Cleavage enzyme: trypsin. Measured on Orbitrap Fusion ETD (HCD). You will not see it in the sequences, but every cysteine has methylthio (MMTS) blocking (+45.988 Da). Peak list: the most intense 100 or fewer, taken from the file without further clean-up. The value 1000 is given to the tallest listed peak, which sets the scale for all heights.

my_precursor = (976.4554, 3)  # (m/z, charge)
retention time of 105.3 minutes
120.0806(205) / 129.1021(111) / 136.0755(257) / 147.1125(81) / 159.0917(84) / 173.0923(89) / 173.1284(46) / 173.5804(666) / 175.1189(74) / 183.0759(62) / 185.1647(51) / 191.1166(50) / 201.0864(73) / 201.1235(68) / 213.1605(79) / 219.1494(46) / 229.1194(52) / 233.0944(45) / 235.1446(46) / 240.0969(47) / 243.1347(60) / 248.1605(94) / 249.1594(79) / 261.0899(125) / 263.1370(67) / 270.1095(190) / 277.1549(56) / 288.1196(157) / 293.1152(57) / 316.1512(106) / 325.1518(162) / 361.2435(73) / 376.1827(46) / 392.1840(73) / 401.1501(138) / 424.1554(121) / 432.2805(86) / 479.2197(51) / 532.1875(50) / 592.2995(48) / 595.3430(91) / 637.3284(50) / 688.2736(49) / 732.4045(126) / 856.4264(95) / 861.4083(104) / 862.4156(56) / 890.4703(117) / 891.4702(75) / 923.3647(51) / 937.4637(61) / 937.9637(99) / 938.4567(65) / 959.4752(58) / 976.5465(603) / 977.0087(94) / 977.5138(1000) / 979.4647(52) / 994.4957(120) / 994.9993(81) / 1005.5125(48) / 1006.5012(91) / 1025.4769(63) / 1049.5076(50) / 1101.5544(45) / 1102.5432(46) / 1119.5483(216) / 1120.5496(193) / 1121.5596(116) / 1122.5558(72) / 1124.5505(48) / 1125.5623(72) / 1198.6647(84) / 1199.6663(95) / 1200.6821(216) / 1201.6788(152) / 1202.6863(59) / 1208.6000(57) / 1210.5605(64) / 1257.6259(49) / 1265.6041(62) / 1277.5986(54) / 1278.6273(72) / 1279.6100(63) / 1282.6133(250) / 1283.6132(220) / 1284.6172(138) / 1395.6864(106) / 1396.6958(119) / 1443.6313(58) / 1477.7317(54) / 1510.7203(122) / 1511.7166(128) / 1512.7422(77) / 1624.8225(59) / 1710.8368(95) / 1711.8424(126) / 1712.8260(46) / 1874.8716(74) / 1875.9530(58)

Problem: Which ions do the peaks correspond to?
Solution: y_1 = 147.1125 | y_2 = 248.1605 | y_3 = 361.2435 | y_4 = 432.2805 | y_5 = 595.3430 | y_6 = 732.4045 | y_8 = 890.4703 | y_9 = 1005.5125 | y_10 = 1119.5483 | y_11 = 1282.6133 | y_12 = 1395.6864 | y_13 = 1510.7203 | y_15 = 1710.8368 | y_16++ = 937.4637 | b_2 = 201.0864 | b_3 = 288.1196 | y_1-H2O = 129.1021 | y_10-H2O = 1101.5544 | y_11-NH3 = 1265.6041 | b_2-H2O = 183.0759 | b_3-H2O = 270.1095 | b_4-H2O = 401.1501 | b_5-H2O = 532.1875 | b_8-H2O = 923.3647 | a_2 = 173.0923 | int(SLD) = 316.1512 | int(EYV) = 392.1840 | int(MEY) = 424.1554 | immonium Y = 136.0755 | y_8 iso1 = 891.4702 | y_16++ iso1 = 937.9637 | y_10 iso1 = 1120.5496 | y_10 iso2 = 1121.5596 | y_10 iso3 = 1122.5558 | y_11 iso1 = 1283.6132 | y_11 iso2 = 1284.6172 | y_12 iso1 = 1396.6958 | y_13 iso1 = 1511.7166 | y_15 iso1 = 1711.8424

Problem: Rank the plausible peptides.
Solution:
1) EASMMEYVLYSLDLYNDSAHYALTK | almost certain

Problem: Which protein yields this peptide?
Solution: Cytoplasmic FMR1-interacting protein 1 (Cyfip1, Q7TMB8), residues 657 to 681.

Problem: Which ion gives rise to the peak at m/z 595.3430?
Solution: m/z 595.3430: y_5, the last 5 residues (YALTK), charge 1+.

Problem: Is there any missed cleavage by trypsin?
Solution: Missed sites: 0.

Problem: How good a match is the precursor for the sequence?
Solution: The theoretical value, m/z 976.4541, yields a relative error of +1.3 ppm.